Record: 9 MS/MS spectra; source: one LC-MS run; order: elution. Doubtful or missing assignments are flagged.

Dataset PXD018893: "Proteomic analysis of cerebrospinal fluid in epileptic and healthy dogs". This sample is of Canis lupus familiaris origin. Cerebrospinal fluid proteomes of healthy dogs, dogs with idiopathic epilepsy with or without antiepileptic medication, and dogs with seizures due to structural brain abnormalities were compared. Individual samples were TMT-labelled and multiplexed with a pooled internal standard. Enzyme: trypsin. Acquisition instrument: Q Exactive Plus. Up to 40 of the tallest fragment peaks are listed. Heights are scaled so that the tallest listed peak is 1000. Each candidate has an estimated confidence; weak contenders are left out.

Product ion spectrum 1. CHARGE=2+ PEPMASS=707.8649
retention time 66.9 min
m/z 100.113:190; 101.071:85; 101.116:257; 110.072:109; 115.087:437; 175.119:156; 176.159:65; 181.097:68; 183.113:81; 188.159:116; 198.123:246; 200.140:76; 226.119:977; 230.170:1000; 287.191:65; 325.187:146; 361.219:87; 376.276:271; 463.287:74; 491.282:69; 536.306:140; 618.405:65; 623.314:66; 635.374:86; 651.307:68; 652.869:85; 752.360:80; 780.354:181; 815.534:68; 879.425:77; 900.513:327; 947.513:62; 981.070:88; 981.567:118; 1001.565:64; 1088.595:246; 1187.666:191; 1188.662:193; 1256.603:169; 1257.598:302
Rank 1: [+229.1629]-GGFC[+57.0215]EVC[+57.0215]K[+229.1629] (prob. 85%) or none of these (prob. 15%)
Precursor error: +0.1 ppm; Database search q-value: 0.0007
Assigned peaks: 230.17 [tag ion] | 287.19 [b1] | 376.28 [y1] | 463.29 [a3] | 491.28 [b3] | 536.31 [y2] | 623.31 [a4] | 635.37 [y3] | 651.31 [b4] | 752.36 [a5] | 780.35 [b5] | 879.43 [b6]

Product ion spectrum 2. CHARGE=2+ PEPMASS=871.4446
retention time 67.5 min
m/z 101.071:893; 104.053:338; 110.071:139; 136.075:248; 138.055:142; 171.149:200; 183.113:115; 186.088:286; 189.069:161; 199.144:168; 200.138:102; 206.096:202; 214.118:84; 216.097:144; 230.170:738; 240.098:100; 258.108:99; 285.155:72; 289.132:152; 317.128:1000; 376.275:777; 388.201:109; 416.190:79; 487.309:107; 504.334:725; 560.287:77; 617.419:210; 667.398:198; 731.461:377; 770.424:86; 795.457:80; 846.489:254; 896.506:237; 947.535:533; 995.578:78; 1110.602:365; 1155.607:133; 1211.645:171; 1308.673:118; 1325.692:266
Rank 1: VVEQMC[+57.0215]VTQYQK[+229.1629] (prob. 99%)
Precursor error: +0.3 ppm; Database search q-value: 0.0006
Assigned peaks: 101.07 [imm Q] | 104.05 [imm M] | 136.08 [imm Y] | 171.15 [a2] | 199.14 [b2] | 230.17 [tag ion] | 376.28 [y1] | 487.31 [y2-NH3] | 504.33 [y2] | 667.40 [y3] | 795.46 [y4] | 896.51 [y5] | 995.58 [y6] | 1155.61 [y7]

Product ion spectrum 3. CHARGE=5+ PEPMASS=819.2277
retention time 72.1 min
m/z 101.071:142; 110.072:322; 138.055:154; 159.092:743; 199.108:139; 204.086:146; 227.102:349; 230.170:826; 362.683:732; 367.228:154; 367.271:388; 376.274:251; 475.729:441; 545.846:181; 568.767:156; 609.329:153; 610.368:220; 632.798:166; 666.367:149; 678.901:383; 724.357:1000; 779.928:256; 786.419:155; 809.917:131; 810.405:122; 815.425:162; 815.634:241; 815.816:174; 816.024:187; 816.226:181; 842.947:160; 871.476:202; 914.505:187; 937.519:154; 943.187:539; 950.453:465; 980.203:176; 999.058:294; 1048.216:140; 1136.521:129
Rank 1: [+229.1629]-HNQDPEWQSQEEK[+229.1629]PEVISDHEEIDK[+229.1629]K[+229.1629] at M+1 (prob. 95%)
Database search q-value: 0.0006; Organism: Canis lupus
Assigned peaks: 101.07 [imm Q] | 110.07 [imm H] | 159.09 [imm W] | 199.11 [internal PE-CO] | 227.10 [internal PE] | 230.17 [tag ion] | 362.68 [b4(2+)] | 367.23 [b1] | 367.27 [y2(2+)] | 376.27 [y1] | 475.73 [b6(2+)] | 545.85 [y5(2+)] | 568.77 [b7(2+)] | 609.33 [b3] | 610.37 [y6(2+)] | 632.80 [b8(2+)] | 666.37 [y13(3+)] | 678.90 [y7(2+)] | 724.36 [b4] | 779.93 [y9(2+)] | 815.43 [precursor-H2O(5+)] | 871.48 [y16(3+)] | 943.19 [y18(3+)] | 950.45 [b6] | 999.06 [y13(2+)] | 1136.52 [b7]

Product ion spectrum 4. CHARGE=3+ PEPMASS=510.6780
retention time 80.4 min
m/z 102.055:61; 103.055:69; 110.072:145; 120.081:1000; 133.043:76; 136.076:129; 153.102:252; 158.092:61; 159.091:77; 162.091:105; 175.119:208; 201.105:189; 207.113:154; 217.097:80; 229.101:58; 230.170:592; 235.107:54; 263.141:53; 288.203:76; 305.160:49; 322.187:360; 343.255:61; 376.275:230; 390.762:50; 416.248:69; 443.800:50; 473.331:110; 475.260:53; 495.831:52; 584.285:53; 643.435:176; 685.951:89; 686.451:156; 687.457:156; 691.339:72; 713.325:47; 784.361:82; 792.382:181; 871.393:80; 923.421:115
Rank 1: [+229.1629]-WLK[+229.1629]PGLK[+229.1629] at M+1 (prob. 40%) or none of these (prob. 60%)
Assigned peaks: 159.09 [imm W] | 230.17 [tag ion] | 376.28 [y1] | 416.25 [b1] | 443.80 [b3(2+)] | 643.44 [y4]

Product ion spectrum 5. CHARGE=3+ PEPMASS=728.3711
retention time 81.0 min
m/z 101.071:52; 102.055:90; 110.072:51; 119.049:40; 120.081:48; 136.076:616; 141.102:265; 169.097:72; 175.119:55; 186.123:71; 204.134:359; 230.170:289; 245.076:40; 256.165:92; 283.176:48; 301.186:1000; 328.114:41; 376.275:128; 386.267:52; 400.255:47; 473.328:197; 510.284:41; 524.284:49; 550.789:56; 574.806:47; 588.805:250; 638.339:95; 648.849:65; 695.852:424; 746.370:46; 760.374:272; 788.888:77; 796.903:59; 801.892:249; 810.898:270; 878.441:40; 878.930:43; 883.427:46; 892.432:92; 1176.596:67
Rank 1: [+229.1629]-HRGPADRQ[+0.9840]VQHHAC[+57.0215]QR (prob. 35%) or [+229.1629]-RSSAGRQAPC[+57.0215]APSNPGGQR (prob. 5%) or [+229.1629]-HRGPADRQVQHHAC[+57.0215]Q[+0.9840]R (prob. 5%) or [+229.1629]-HRGPADRQVQ[+0.9840]HHAC[+57.0215]QR (prob. 5%) or none of these (prob. 50%)
Assigned peaks (top candidate): 101.07 [imm Q] | 110.07 [imm H] | 175.12 [y1] | 230.17 [tag ion] | 510.28 [b7(2+)] | 574.81 [b8(2+)]

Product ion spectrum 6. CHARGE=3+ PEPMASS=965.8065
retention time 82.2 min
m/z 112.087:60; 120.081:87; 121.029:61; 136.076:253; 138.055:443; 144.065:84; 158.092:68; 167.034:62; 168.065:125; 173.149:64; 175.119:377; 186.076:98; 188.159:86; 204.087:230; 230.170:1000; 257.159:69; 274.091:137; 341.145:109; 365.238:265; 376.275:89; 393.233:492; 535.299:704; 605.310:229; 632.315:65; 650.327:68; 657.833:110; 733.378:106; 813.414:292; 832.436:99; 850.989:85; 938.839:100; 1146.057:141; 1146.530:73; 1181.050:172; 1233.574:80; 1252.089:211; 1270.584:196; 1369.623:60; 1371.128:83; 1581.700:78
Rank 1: [+229.1629]-YPDQVYYRPVDQYSNQN[+0.9840]NFVR (prob. 80%) or none of these (prob. 20%)
Assigned peaks: 112.09 [imm R-NH3] | 120.08 [imm F] | 136.08 [imm Y] | 158.09 [y1-NH3] | 175.12 [y1] | 230.17 [tag ion] | 257.16 [y2-NH3] | 341.15 [internal PDQ] | 365.24 [a1] | 393.23 [b1] | 535.30 [y4] | 605.31 [b3] | 650.33 [y5] | 657.83 [b8(2+)] | 733.38 [b4] | 813.41 [b11(2+)] | 832.44 [b5] | 1146.06 [y18(2+)] | 1181.05 [b17(2+)] | 1252.09 [y20(2+)] | 1270.58 [y10]

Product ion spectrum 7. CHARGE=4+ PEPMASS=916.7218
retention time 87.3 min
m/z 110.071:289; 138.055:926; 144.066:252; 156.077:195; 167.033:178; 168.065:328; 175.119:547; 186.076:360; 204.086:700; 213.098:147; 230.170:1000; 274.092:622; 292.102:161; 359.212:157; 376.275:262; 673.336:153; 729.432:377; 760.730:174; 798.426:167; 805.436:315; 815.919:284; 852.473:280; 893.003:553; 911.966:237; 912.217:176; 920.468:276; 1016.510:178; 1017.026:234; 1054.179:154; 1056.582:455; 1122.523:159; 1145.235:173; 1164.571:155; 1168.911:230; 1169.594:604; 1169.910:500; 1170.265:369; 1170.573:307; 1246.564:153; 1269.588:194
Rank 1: [+229.1629]-EGEQIENK[+229.1629]EDEK[+229.1629]YIFSDDSSELTIR at M+2 (prob. 80%) or [+229.1629]-EGEQIEN[+0.9840]K[+229.1629]EDEK[+229.1629]YIFSDDSSELTIR at M+1 (prob. 10%)
A deamidated peptide is hard to tell from a heavier isotope of the unmodified one.
Assigned peaks (top candidate): 175.12 [y1] | 230.17 [tag ion] | 359.21 [b1] | 673.34 [b4] | 760.73 [b13(3+)] | 798.43 [b14(3+)] | 805.44 [y7] | 815.92 [b10(2+)] | 911.97 [precursor-NH3(4+)] | 912.22 [precursor-NH3(4+) isotope] | 920.47 [y8] | 1016.51 [y15(2+)] | 1054.18 [b21(3+)] | 1122.52 [y10] | 1269.59 [y11]

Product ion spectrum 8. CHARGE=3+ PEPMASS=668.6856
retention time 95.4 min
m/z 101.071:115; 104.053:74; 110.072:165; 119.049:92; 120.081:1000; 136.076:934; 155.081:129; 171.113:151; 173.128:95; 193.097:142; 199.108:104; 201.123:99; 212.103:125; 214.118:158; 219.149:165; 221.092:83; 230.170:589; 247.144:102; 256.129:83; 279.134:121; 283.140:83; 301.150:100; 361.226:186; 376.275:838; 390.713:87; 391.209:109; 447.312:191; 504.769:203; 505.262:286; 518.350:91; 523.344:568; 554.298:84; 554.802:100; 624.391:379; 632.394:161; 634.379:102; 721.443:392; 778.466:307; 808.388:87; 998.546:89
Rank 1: VNSMQTVFVGYGPTFK[+229.1629] (prob. 99%)
Precursor error: -2.0 ppm; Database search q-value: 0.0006; Organism: Canis lupus
Assigned peaks: 101.07 [imm Q] | 104.05 [imm M] | 120.08 [imm F] | 136.08 [imm Y] | 155.08 [internal GP] | 171.11 [internal PT-CO] | 173.13 [internal TV-CO] | 193.10 [internal GY-CO] | 199.11 [internal PT] | 201.12 [internal TV] | 214.12 [b2] | 219.15 [internal VF-CO] | 221.09 [internal GY] | 230.17 [tag ion] | 247.14 [internal VF] | 256.13 [internal GPT] | 283.14 [b3-H2O] | 301.15 [b3] | 361.23 [y4(2+)] | 376.28 [y1] | 523.34 [y2] | 624.39 [y3] | 721.44 [y4] | 778.47 [y5] | 998.55 [y7]

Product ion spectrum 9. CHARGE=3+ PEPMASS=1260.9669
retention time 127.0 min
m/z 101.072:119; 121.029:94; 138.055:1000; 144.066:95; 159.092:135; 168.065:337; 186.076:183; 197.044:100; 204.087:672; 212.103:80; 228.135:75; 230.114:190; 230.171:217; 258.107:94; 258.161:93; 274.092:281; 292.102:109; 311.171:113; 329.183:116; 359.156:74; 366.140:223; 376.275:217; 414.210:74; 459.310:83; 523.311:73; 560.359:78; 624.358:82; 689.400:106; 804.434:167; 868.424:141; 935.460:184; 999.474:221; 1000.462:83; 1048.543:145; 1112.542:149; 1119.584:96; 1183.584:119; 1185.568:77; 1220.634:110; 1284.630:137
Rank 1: WVQTLSDQVQEGVLNTQVTQELTALMDETM[+15.9949]K[+229.1629] (prob. 90%)
Precursor error: -0.3 ppm; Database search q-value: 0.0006
Assigned peaks: 101.07 [imm Q] | 159.09 [imm W] | 230.17 [tag ion] | 258.16 [a2] | 311.17 [internal VQT-H2O] | 329.18 [internal VQT] | 359.16 [internal TQE] | 376.28 [y1] | 414.21 [b3] | 459.31 [y2-CH4SO] | 523.31 [y2] | 560.36 [y3-CH4SO] | 624.36 [y3] | 689.40 [y4-CH4SO] | 868.42 [y5] | 935.46 [y6-CH4SO] | 999.47 [y6] | 1048.54 [y7-CH4SO] | 1112.54 [y7] | 1119.58 [y8-CH4SO] | 1183.58 [y8] | 1185.57 [b10] | 1220.63 [y9-CH4SO] | 1284.63 [y9]